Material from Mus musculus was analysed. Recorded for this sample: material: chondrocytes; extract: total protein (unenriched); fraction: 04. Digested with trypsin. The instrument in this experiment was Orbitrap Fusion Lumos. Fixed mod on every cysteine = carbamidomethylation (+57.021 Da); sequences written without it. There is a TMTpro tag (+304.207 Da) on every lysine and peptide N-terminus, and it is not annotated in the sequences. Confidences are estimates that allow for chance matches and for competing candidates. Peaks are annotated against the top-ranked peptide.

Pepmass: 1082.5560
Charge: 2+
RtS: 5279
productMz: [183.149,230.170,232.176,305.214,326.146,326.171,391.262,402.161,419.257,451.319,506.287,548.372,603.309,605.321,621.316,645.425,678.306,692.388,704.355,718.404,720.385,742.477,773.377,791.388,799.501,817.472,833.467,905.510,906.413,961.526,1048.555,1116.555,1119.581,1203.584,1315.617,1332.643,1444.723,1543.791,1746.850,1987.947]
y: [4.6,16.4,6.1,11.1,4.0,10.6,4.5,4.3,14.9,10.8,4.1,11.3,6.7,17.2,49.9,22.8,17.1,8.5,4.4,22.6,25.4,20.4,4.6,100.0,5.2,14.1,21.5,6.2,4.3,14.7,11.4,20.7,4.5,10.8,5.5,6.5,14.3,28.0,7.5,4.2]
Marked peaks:
| m/z | ion |
|---|---|
| 603.309 | y5+ |
| 704.355 | y6+ |
| 791.388 | y7+ |
| 906.413 | y8+ |
| 1116.555 | y10+ |
| 1203.584 | y11+ |
| 1444.723 | y13+ |
| 1543.791 | y14+ |
| 419.257 | b1+ |
| 506.287 | b2+ |
| 621.316 | b3+ |
| 720.385 | b4+ |
| 833.467 | b5+ |
| 961.526 | b6+ |
| 1048.555 | b7+ |
| 773.377 | y7-H2O+ |
| 391.262 | a1+ |
| 692.388 | a4+ |
| 326.171 | int(PLD) |
| 305.214 | tag ion |
Candidate: NSDVLQSPLDSTARDEL
Estimated confidence: 99%
Mass error: -0.3 ppm | Intensity explained: 64% | Protein match: Procollagen galactosyltransferase 1 (Colgalt1, Q8K297) | Protein positions: 601-617 | Species: Mus musculus | Stretches of unproven order: P8-L9, A13-L17